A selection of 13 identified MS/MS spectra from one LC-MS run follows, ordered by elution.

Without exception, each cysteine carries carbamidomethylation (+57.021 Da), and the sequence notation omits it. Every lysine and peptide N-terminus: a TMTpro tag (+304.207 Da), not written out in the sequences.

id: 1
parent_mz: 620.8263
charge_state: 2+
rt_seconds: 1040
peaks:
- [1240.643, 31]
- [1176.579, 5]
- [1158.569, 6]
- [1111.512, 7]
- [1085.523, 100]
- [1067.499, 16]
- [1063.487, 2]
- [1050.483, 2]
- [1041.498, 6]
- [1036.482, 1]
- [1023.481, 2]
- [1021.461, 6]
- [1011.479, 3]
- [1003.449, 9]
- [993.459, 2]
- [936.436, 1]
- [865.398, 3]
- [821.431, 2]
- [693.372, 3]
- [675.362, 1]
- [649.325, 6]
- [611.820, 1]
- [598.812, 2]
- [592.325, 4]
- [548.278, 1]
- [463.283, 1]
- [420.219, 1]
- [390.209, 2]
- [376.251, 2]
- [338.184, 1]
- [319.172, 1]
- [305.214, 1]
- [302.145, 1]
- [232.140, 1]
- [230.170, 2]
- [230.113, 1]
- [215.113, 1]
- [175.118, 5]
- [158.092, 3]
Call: ASETQTSGR
Estimated confidence: secure
Explained peaks: 175.118 (y1), 232.140 (y2), 319.172 (y3), 420.219 (y4), 548.278 (y5), 649.325 (y6), 865.398 (y8), 376.251 (b1), 463.283 (b2), 592.325 (b3), 693.372 (b4), 821.431 (b5), 158.092 (y1-NH3), 215.113 (y2-NH3), 302.145 (y3-NH3), 675.362 (b4-H2O), 611.820 (p-H2O^2), 1240.643 (p), 305.214 (cleaved tag)

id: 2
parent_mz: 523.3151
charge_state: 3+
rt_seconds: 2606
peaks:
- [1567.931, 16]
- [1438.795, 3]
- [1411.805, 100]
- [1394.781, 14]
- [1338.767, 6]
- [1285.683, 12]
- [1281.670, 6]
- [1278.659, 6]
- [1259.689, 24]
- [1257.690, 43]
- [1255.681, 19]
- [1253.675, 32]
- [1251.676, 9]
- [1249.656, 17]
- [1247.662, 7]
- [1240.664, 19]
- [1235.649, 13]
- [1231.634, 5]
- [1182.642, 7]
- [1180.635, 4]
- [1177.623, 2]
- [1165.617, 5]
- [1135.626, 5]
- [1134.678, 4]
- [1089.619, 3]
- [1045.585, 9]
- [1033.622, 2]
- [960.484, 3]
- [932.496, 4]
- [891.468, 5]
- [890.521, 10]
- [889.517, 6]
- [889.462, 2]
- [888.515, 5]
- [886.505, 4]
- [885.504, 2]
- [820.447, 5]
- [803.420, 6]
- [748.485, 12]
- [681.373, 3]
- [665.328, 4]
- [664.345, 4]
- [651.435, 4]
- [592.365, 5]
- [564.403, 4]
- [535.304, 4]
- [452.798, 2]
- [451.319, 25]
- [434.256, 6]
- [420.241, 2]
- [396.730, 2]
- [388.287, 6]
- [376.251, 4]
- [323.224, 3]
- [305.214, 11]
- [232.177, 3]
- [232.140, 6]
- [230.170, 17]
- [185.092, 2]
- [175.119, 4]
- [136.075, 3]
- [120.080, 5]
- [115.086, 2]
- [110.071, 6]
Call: ETERPSIK
Estimated confidence: probable
Explained peaks: 451.319 (y1), 564.403 (y2), 651.435 (y3), 748.485 (y4), 452.798 (y5^2), 1033.622 (y6), 1134.678 (y7), 434.256 (b1), 535.304 (b2), 664.345 (b3), 820.447 (b4), 803.420 (b4-NH3), 1567.931 (p), 305.214 (cleaved tag)

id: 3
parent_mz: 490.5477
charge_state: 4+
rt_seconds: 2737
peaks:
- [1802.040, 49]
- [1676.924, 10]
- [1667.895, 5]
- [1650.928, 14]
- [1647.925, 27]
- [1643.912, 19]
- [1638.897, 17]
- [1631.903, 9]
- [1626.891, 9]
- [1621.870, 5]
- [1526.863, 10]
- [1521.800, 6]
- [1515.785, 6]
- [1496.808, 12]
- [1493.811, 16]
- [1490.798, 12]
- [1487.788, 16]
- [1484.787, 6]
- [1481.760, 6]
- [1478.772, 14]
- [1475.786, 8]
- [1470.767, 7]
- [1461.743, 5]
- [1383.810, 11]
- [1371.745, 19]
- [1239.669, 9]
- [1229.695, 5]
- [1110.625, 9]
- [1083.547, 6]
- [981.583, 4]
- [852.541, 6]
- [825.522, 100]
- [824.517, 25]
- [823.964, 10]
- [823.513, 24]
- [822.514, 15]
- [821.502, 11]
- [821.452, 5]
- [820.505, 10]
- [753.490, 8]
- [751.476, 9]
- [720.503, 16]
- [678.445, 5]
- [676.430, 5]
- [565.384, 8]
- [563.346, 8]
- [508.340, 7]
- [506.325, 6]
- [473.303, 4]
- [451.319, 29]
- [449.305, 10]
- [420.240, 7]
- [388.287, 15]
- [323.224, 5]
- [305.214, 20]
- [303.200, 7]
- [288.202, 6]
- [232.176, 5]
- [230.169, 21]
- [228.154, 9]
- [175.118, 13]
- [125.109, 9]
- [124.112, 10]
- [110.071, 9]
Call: DKEEEIRK
Estimated confidence: probable
Explained peaks: 451.319 (y1), 720.503 (y3), 420.240 (b1), 852.541 (b2), 981.583 (b3), 1110.625 (b4), 1239.669 (b5), 305.214 (cleaved tag)

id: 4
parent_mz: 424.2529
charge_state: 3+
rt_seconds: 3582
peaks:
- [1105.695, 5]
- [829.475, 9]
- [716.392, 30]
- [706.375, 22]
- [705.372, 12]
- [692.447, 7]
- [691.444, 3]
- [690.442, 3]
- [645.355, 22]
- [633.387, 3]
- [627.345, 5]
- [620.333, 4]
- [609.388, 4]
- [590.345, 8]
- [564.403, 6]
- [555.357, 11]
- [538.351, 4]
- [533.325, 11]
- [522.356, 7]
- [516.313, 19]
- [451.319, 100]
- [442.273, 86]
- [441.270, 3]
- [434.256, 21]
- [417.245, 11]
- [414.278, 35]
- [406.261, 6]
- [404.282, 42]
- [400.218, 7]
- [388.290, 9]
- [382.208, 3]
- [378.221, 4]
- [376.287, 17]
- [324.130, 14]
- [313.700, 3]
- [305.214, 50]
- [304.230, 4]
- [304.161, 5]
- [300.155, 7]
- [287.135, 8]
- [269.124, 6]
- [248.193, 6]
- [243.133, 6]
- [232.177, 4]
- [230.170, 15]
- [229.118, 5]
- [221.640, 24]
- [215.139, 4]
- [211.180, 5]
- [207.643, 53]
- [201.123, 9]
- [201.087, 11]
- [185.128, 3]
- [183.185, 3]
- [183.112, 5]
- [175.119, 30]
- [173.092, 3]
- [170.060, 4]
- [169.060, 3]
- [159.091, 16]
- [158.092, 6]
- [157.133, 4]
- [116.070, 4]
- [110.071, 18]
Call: HLAEVLER
Estimated confidence: secure
Explained peaks: 175.119 (y1), 304.161 (y2), 417.245 (y3), 516.313 (y4), 645.355 (y5), 716.392 (y6), 829.475 (y7), 442.273 (b1), 221.640 (b1^2), 555.357 (b2), 313.700 (b3^2), 378.221 (b4^2), 158.092 (y1-NH3), 287.135 (y2-NH3), 400.218 (y3-NH3), 627.345 (y5-H2O), 414.278 (a1), 300.155 (int(AEV)), 110.071 (H immonium), 305.214 (cleaved tag)

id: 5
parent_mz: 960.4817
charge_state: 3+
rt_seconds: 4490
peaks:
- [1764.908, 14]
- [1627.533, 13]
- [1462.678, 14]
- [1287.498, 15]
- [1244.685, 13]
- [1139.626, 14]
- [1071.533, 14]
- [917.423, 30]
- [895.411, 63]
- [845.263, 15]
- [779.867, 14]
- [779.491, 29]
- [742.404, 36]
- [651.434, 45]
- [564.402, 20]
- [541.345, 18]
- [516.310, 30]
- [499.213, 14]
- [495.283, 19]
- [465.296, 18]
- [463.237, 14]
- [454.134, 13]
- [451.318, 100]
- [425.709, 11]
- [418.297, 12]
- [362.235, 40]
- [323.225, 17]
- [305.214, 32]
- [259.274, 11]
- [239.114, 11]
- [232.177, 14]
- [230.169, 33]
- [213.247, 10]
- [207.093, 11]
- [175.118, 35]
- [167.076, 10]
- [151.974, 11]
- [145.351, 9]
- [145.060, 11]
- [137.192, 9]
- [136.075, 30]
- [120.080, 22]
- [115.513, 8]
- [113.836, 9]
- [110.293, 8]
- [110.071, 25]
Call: GPGPEGSGAGSYFSGQGSDTGASLK
Estimated confidence: probable
Explained peaks: 451.318 (y1), 564.402 (y2), 651.434 (y3), 779.491 (y5), 1139.626 (y9), 362.235 (b1), 516.310 (b3), 742.404 (b5), 1071.533 (b10), 499.213 (int(PEGSGA)), 120.080 (F immonium), 136.075 (Y immonium), 305.214 (cleaved tag)

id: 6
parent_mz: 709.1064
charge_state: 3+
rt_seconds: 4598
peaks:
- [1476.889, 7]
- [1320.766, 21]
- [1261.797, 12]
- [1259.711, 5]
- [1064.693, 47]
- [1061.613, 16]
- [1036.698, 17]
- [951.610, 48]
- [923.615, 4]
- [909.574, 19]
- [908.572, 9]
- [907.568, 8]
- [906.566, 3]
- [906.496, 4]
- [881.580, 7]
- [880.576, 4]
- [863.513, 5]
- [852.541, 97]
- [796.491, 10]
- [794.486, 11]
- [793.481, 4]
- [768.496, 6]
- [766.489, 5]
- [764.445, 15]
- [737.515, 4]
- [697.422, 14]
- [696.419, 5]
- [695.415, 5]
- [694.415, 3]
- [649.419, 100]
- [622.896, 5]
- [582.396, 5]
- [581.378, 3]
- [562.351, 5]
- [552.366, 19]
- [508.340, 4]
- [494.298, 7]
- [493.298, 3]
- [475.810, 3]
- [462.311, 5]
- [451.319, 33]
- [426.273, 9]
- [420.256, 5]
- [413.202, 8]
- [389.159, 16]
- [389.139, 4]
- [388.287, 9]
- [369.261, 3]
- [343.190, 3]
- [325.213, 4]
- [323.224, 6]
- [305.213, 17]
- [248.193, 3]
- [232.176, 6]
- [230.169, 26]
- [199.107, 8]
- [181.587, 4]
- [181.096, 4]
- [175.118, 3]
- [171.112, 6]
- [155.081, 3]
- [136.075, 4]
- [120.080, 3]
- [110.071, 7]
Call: KDVLPTVDPTK
Estimated confidence: secure
Explained peaks: 451.319 (y1), 552.366 (y2), 649.419 (y3), 325.213 (y3^2), 764.445 (y4), 863.513 (y5), 1061.613 (y7), 737.515 (b1), 369.261 (b1^2), 852.541 (b2), 951.610 (b3), 1064.693 (b4), 581.378 (b5^2), 1476.889 (b8), 622.896 (b6-H2O^2), 923.615 (a3), 1036.698 (a4), 171.112 (int(PT-CO)), 181.096 (int(PT-H2O)), 199.107 (int(PT)), 413.202 (int(PTVD)), 305.213 (cleaved tag)

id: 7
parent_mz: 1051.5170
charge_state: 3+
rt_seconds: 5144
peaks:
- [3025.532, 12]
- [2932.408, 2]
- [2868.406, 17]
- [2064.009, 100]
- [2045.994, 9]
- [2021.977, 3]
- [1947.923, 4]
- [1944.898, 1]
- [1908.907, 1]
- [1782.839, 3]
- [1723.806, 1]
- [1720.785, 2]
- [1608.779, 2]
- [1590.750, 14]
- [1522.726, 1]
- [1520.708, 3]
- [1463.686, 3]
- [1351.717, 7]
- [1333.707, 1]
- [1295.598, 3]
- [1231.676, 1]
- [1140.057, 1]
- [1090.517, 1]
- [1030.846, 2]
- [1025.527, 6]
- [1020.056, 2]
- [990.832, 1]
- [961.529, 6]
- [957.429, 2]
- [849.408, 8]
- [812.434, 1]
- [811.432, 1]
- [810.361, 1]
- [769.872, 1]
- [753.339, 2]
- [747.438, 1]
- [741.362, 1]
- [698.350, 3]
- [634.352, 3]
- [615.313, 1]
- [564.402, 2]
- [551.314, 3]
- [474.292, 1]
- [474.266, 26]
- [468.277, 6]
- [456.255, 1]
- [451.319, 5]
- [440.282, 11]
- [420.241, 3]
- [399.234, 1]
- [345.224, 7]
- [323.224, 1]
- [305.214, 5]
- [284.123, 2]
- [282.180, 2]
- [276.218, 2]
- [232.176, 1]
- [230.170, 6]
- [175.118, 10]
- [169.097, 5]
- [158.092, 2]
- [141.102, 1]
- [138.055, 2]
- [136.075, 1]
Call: YM[Oxidation]M[Oxidation]IVDPAISSAGPAGSYRPYDEGLR
Estimated confidence: probable
Explained peaks: 175.118 (y1), 345.224 (y3), 474.266 (y4), 849.408 (y7), 1608.779 (y15), 1782.839 (y17), 2064.009 (y20), 468.277 (b1), 615.313 (b2), 158.092 (y1-NH3), 456.255 (y4-H2O), 1295.598 (y11-NH3), 1463.686 (y13-NH3), 1520.708 (y14-NH3), 1590.750 (y15-H2O), 2045.994 (y20-H2O), 551.314 (b2-CH4SO), 698.350 (b3-CH4SO), 811.432 (b4-CH4SO), 1025.527 (b6-CH4SO), 440.282 (a1), 141.102 (int(PA-CO)), 169.097 (int(PA)), 282.180 (int(PAI)), 284.123 (int(DPA)), 136.075 (Y immonium), 305.214 (cleaved tag)

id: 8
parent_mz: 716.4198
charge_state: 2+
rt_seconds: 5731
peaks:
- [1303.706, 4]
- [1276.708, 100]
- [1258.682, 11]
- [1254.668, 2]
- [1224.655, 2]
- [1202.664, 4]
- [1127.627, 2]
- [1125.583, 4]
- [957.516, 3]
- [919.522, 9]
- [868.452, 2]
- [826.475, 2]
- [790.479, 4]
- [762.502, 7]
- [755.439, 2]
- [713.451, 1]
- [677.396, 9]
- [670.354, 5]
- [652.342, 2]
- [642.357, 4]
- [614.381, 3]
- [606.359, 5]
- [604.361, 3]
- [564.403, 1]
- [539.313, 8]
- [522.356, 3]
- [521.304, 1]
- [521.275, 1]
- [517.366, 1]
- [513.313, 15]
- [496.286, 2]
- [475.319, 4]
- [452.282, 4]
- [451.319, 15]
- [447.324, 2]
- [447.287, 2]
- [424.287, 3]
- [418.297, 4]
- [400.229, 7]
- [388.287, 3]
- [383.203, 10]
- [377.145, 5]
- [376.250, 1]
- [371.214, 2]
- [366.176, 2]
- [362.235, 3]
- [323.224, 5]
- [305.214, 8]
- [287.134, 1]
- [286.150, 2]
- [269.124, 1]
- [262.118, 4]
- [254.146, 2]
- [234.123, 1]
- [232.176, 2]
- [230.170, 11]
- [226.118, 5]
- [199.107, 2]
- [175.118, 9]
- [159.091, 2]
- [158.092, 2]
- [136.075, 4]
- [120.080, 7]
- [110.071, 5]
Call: GLMALELPQR
Estimated confidence: secure
Explained peaks: 175.118 (y1), 400.229 (y3), 513.313 (y4), 642.357 (y5), 755.439 (y6), 826.475 (y7), 957.516 (y8), 362.235 (b1), 475.319 (b2), 606.359 (b3), 677.396 (b4), 790.479 (b5), 919.522 (b6), 158.092 (y1-NH3), 286.150 (y2-NH3), 383.203 (y3-NH3), 496.286 (y4-NH3), 447.324 (a2), 305.214 (cleaved tag)

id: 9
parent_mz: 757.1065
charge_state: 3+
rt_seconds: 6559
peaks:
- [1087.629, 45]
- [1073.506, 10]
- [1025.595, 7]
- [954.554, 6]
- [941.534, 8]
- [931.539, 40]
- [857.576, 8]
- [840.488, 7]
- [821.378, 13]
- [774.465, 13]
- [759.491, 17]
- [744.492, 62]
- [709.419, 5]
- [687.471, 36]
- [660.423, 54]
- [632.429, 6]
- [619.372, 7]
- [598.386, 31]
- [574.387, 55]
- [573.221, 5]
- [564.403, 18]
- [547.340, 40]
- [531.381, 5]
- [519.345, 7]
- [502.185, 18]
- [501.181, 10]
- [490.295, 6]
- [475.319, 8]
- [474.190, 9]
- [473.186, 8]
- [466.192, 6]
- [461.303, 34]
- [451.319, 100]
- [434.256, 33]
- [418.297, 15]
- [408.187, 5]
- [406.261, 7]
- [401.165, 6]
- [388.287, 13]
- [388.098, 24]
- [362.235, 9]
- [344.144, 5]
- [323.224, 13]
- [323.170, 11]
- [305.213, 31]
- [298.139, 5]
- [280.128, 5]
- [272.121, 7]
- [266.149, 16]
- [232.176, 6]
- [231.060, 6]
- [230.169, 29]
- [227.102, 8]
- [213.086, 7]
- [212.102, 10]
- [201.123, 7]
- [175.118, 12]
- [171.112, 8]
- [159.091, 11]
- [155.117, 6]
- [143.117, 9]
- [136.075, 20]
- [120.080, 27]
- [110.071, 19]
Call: GVLLGIDDLQTNQFK
Estimated confidence: secure
Explained peaks: 451.319 (y1), 598.386 (y2), 840.488 (y4), 941.534 (y5), 362.235 (b1), 461.303 (b2), 574.387 (b3), 687.471 (b4), 744.492 (b5), 857.576 (b6), 1087.629 (b8), 709.419 (y3-NH3), 344.144 (int(IDD)), 401.165 (int(GIDD)), 120.080 (F immonium), 305.213 (cleaved tag)

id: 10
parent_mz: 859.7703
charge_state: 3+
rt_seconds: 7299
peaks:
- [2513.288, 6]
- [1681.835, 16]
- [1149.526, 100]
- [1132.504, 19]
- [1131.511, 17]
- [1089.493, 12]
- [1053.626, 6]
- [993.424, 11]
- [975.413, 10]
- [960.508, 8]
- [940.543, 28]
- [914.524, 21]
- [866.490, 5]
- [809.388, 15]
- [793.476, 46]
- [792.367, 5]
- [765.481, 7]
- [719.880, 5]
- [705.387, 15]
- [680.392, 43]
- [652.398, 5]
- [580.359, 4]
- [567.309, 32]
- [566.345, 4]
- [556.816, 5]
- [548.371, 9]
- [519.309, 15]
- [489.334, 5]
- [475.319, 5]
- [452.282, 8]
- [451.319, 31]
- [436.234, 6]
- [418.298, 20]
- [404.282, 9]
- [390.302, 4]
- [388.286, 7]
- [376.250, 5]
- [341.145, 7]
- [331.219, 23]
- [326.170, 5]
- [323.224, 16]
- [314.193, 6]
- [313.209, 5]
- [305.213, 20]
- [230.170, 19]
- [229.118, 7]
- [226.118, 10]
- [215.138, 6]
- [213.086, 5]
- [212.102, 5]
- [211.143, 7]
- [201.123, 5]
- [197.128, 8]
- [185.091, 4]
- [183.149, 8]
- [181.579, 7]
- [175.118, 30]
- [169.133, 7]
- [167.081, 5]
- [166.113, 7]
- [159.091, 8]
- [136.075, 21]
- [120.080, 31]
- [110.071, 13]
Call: FDLIFLM[Oxidation]LDPQDEAYDRR
Estimated confidence: secure
Explained peaks: 175.118 (y1), 331.219 (y2), 166.113 (y2^2), 809.388 (y6), 1149.526 (y9), 452.282 (b1), 567.309 (b2), 680.392 (b3), 793.476 (b4), 940.543 (b5), 1053.626 (b6), 313.209 (y2-H2O), 314.193 (y2-NH3), 792.367 (y6-NH3), 1131.511 (y9-H2O), 1132.504 (y9-NH3), 652.398 (a3), 765.481 (a4), 185.091 (int(DP-CO)), 201.123 (int(DL-CO)), 213.086 (int(DP)), 226.118 (int(PQ)), 229.118 (int(DL)), 326.170 (int(LDP)), 341.145 (int(DPQ)), 120.080 (F immonium), 136.075 (Y immonium), 305.213 (cleaved tag)

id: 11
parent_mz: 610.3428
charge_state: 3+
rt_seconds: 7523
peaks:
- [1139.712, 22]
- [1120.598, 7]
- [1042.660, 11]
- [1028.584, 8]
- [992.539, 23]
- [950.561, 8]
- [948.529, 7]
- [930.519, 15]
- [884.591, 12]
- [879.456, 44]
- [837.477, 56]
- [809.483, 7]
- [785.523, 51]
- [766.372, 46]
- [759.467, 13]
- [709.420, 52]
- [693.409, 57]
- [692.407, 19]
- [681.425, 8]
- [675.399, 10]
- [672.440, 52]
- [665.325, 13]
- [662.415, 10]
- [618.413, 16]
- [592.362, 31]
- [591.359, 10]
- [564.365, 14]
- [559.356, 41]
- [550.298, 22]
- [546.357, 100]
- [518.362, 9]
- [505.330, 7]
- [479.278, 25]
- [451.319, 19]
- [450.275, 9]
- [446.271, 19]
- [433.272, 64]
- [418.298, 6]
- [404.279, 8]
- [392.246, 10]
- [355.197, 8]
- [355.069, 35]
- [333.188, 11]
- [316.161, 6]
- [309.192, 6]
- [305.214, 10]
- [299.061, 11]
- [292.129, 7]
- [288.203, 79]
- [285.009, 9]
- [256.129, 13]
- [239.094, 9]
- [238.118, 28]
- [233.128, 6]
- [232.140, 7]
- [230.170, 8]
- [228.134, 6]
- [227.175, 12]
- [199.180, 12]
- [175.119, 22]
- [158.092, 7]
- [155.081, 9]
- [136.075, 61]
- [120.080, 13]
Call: QLYQILTDFDIR
Estimated confidence: secure
Explained peaks: 175.119 (y1), 288.203 (y2), 550.298 (y4), 665.325 (y5), 766.372 (y6), 879.456 (y7), 992.539 (y8), 1120.598 (y9), 433.272 (b1), 546.357 (b2), 709.420 (b3), 837.477 (b4), 950.561 (b5), 158.092 (y1-NH3), 518.362 (a2), 681.425 (a3), 809.483 (a4), 199.180 (int(IL-CO)), 227.175 (int(IL)), 292.129 (int(YQ)), 120.080 (F immonium), 136.075 (Y immonium), 305.214 (cleaved tag)

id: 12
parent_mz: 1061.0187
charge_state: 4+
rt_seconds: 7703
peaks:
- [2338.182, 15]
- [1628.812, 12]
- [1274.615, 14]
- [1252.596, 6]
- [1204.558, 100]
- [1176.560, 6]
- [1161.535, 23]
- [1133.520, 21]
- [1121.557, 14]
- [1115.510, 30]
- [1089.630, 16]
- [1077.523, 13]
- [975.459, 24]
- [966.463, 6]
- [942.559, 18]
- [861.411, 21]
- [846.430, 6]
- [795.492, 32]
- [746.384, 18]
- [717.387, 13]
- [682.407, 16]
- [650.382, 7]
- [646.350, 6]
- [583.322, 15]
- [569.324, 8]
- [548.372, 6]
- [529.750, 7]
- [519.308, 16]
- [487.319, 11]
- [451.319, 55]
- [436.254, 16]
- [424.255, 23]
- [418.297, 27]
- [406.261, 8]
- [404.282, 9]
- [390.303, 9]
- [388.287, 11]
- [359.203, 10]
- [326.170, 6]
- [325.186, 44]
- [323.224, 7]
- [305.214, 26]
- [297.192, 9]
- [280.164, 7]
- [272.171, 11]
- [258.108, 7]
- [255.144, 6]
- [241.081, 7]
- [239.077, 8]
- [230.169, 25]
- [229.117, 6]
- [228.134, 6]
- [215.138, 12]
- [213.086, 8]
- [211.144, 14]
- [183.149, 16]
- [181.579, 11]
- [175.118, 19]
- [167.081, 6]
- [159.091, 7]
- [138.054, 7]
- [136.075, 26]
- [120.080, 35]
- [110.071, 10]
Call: TYLLFFPNDEVMHQNLAYYTAMLGEEEASSISPR
Estimated confidence: secure
Explained peaks: 175.118 (y1), 272.171 (y2), 359.203 (y3), 280.164 (y5^2), 646.350 (y6), 717.387 (y7), 846.430 (y8), 1161.535 (y11), 1274.615 (y12), 406.261 (b1), 569.324 (b2), 682.407 (b3), 795.492 (b4), 942.559 (b5), 1089.630 (b6), 2338.182 (b17), 255.144 (y2-NH3), 228.134 (y4-NH3^2), 110.071 (H immonium), 120.080 (F immonium), 136.075 (Y immonium), 305.214 (cleaved tag)

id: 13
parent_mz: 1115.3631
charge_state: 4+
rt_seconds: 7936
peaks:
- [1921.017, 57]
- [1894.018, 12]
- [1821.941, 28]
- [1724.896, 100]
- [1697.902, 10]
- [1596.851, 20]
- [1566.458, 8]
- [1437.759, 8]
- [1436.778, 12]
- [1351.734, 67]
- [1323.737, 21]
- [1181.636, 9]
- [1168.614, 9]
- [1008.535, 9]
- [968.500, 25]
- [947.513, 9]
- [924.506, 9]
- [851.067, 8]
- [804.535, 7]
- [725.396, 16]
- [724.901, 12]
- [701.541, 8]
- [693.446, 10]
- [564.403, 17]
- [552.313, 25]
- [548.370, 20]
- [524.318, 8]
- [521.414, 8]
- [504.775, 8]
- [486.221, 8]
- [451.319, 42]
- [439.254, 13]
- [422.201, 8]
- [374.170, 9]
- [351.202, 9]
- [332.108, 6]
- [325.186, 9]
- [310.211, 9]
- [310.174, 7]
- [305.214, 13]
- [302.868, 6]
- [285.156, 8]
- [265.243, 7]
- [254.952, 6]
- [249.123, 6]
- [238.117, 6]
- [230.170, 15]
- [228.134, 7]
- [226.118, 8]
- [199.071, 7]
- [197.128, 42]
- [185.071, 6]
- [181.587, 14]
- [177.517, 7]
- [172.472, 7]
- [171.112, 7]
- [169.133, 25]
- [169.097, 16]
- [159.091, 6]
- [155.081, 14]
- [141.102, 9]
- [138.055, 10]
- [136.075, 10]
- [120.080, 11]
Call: FGIRDDMVLPFEPVPVLEIPGIGNLPAVTVCDELK
Estimated confidence: probable
Explained peaks: 451.319 (y1), 564.403 (y2), 693.446 (y3), 968.500 (y5), 1168.614 (y7), 1008.535 (b6), 504.775 (b6^2), 1351.734 (b9), 724.901 (b10^2), 1724.896 (b12), 1821.941 (b13), 1921.017 (b14), 1323.737 (a9), 141.102 (int(PA-CO)), 155.081 (int(PG)), 169.097 (int(PA)), 169.133 (int(PV-CO)), 171.112 (int(GI)), 197.128 (int(PV)), 228.134 (int(NL)), 285.156 (int(IGN)), 310.211 (int(VLP)), 325.186 (int(NLP)), 374.170 (int(PFE)), 439.254 (int(PVLE)), 552.313 (int(PGIGNL)), 120.080 (F immonium), 305.214 (cleaved tag), 725.396 (b10^2 iso1)

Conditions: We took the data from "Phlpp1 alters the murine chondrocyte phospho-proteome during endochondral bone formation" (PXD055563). The sample material stems from Mus musculus. Sample conditions: material: chondrocytes; extract: total protein (unenriched); fraction: 12. Enzymatic digestion was performed using trypsin. Source instrument: Orbitrap Fusion Lumos.